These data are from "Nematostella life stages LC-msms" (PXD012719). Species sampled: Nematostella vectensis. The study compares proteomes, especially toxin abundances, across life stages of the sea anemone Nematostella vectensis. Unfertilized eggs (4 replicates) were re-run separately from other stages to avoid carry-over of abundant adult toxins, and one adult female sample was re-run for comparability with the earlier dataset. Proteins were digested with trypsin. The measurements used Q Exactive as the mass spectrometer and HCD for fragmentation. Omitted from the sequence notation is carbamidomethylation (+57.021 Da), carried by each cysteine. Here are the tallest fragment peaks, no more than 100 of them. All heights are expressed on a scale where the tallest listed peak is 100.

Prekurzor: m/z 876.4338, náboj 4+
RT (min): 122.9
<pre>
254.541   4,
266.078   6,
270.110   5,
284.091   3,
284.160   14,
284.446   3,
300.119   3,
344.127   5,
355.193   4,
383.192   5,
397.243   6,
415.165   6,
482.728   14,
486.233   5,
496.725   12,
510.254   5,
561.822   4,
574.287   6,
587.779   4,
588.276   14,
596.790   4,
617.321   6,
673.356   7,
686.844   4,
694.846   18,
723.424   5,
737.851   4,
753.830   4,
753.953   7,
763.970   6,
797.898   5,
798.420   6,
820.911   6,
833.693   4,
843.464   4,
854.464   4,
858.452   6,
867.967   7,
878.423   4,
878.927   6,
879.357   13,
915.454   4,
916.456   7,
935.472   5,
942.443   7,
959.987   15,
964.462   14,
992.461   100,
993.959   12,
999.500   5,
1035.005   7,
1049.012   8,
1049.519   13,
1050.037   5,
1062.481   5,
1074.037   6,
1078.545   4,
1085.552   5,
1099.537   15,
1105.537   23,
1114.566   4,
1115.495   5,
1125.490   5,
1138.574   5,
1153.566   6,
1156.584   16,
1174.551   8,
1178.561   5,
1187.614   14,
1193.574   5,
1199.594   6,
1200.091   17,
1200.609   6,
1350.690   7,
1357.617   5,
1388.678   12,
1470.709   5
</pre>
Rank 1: YTNRDDNLLSLTIPMDAVLNKEEFAEYEAK
Probability correct: 90%
Modified residues: none; Formula: C154H240N38O53S; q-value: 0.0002; Protein match: Ubiquitin carboxyl-terminal hydrolase (NEMVEDRAFT_v1g78936, A7REZ3); Residues: 452-481; Organism: Nematostella vectensis; Observed mass: 3501.706 Da
Peak assignments:
344.13 int(PMD)
415.17 int(PMDA)
496.73 b_8++
510.25 y_4
587.78 b_10-H2O++
588.28 b_10-NH3++
694.85 b_12-H2O++
820.91 y_14++
878.42 y_15++
878.93 y_15++ M+1
879.36 b_7
1049.01 y_18++
1049.52 y_18++ M+1
1099.54 y_19++
1105.54 b_9
1115.50 y_9
1174.55 b_10-H2O
1199.59 y_21++
1200.09 y_21++ M+1
1357.62 y_11
1388.68 b_12-H2O
1470.71 y_12